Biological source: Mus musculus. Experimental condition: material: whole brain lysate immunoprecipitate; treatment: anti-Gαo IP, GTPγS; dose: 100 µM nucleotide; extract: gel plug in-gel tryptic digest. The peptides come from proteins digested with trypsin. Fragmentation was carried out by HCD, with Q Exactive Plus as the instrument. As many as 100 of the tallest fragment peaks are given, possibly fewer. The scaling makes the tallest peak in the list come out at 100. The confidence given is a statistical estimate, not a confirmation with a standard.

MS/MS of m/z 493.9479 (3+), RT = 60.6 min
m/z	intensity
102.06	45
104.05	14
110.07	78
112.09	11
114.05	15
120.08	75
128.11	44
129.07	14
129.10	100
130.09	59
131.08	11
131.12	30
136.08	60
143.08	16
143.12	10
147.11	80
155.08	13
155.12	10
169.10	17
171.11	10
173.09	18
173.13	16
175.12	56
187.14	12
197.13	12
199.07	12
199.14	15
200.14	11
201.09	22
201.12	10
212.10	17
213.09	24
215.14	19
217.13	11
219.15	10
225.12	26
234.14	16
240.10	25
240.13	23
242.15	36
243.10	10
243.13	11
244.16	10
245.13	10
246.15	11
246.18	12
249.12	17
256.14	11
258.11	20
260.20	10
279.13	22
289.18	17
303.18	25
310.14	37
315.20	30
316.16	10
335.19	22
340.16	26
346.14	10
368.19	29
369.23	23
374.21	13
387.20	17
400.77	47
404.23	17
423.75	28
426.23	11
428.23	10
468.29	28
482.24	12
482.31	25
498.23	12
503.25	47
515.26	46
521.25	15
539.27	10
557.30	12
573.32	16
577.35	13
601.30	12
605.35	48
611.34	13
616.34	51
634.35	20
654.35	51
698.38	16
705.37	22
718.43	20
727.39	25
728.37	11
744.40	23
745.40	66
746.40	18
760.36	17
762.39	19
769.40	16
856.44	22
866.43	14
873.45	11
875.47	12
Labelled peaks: 147.11 -> y_1 +K | 234.14 -> y_2 +S | 335.19 -> y_3 +T | 521.25 -> y_5 +AD | 634.35 -> y_6 +L | 762.39 -> y_7 +Q | 875.47 -> y_8 +I | 557.30 -> y_10(2+) +TH | 468.29 -> b_4 | 605.35 -> b_5 +H | 303.18 -> b_5(2+) | 718.43 -> b_6 +I | 423.75 -> b_7(2+) +Q | 573.32 -> b_10(2+) +LAD | 129.10 -> y_1-H2O | 130.09 -> y_1-NH3 | 744.40 -> y_7-H2O | 175.12 -> b_3-H2O(2+) | 577.35 -> a_5 | 110.07 -> imm. H | 112.09 -> imm. R-NH3
Likeliest peptide: RLPTHIQLADTSK
Match probability: 99%
Alternative assignments: none
Elemental formula: C64H110N20O20; Mass error: +0.9 ppm; Matched intensity: 30%; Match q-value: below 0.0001; From protein: Muscular LMNA-interacting protein (Mlip, Q5FW52); Location: 36-48; Protein's organism: Mus musculus; Order not shown by the fragments: R1-P3, A9-D10